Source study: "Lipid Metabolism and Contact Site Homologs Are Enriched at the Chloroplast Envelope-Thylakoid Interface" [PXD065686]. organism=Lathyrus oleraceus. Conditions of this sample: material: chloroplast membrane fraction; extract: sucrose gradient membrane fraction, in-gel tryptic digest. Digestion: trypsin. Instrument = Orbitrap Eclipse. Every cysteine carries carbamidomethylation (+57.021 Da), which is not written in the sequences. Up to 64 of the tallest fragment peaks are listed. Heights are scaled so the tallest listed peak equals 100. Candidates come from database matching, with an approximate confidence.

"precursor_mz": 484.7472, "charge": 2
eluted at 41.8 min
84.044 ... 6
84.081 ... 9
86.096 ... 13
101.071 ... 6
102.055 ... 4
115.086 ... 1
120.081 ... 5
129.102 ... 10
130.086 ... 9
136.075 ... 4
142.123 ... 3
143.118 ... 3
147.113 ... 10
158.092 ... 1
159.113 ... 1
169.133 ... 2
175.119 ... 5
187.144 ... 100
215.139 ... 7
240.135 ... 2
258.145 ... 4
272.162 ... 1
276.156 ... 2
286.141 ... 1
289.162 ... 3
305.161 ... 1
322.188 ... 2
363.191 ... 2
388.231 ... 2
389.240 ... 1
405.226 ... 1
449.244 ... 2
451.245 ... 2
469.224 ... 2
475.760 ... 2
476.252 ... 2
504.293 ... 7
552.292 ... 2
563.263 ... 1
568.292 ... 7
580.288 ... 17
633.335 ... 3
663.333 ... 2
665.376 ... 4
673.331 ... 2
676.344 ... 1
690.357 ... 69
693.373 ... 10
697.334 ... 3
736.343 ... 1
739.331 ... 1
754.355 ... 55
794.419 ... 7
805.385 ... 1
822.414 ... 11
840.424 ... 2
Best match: TIGEVM[+15.9949]FR [99%]
Error: +0.1 ppm | Explained intensity: 67% | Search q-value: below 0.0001 | Measured neutral mass: 967.480 Da | Residues whose order the peaks leave open: T1-I2
Assignments:
a(2) 187.144
y(6)-CH4SO 690.357
y(6) 754.355
immonium L/I 86.096
b(2) 215.139
y(4) 568.292
y(4)-CH4SO 504.293
immonium E-H2O 84.044
immonium F 120.081
y(1) 175.119
immonium E 102.055
y(5) 697.334
y(5)-CH4SO 633.335
y(3) 469.224
y(2) 322.188
y(6)-H2O 736.343
b(3) 272.162
y(3)-CH4SO 405.226
y(1)-NH3 158.092
y(2)-NH3 305.161
int GEV 286.141
Likely co-fragmented peptide: RFFELEK (2+), giving y(1) 147.113, y(2) 276.156, y(3) 389.240, b(3) 451.245, b(4) 580.288, b(5) 693.373, b(6) 822.414